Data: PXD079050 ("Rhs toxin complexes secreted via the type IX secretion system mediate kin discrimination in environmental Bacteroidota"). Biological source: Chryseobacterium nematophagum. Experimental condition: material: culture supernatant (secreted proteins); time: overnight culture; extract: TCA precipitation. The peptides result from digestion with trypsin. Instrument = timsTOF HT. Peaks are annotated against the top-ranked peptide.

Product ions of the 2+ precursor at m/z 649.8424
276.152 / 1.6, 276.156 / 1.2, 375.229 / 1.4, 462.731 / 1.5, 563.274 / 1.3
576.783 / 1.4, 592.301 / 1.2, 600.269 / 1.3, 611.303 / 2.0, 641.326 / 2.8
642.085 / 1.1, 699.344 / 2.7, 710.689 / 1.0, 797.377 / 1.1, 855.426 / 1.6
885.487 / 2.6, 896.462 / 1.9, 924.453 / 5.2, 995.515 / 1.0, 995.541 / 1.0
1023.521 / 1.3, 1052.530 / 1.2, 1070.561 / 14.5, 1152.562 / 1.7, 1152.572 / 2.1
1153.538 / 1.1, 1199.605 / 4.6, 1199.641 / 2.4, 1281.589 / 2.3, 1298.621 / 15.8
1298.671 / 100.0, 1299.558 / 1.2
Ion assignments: 276.156 -> y2 | 375.229 -> y3 | 885.487 -> y7 | 1070.561 -> y9 | 1199.605 -> y10 | 699.344 -> b6 | 924.453 -> b8 | 462.731 -> b8++ | 1023.521 -> b9 | 1152.562 -> b10 | 576.783 -> b10++ | 995.515 -> y8-H2O | 896.462 -> a8 | 641.326 -> parent-NH3++ | 1298.671 -> parent
Call: VEGQERPQVEK, 99%
Modifications: none; Explained intensity: 79%; Backbone bonds with an ion: 7 of 10; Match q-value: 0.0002; Species: Chryseobacterium nematophagum